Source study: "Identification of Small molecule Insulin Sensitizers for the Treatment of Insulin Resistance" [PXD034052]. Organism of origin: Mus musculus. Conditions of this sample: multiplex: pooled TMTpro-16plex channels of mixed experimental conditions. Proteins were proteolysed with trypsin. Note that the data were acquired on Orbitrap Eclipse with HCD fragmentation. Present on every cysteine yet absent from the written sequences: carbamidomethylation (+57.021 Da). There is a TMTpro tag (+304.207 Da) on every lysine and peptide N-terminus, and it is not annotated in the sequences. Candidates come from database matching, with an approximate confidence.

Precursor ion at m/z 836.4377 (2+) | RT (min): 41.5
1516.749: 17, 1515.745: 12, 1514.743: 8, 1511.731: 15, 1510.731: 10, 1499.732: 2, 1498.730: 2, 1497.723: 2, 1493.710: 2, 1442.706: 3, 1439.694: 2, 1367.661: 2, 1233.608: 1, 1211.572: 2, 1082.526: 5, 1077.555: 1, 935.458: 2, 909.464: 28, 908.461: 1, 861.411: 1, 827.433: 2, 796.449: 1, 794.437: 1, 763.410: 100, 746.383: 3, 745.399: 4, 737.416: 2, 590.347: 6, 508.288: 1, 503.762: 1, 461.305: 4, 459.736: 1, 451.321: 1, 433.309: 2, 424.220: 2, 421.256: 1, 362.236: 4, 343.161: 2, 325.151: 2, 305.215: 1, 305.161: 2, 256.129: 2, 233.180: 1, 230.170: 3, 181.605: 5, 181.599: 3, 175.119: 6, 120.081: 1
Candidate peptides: {"GVEFGDPASSVFR": "confident, 99%"}
Elemental formula: C69[13C]7H115N17[15N]2O23 | Precursor error: +1.2 ppm | Protein match: 2',5'-phosphodiesterase 12 (Pde12, Q3TIU4) | Protein positions: 183-195
Fragment assignments:
  175.12 y1+
  421.26 y3+
  508.29 y4+
  763.41 y7+
  935.46 y9+
  1082.53 y10+
  1211.57 y11+
  362.24 b1+
  461.31 b2+
  590.35 b3+
  737.42 b4+
  794.44 b5+
  909.46 b6+
  1077.56 b8+
  305.16 y2-NH3+
  745.40 y7-H2O+
  746.38 y7-NH3+
  861.41 y8-NH3+
  1233.61 b10-H2O+
  433.31 a2+
  827.43 prec-H2O++
  256.13 int(PAS)
  343.16 int(PASS)
  120.08 imm. F
  305.22 intact tag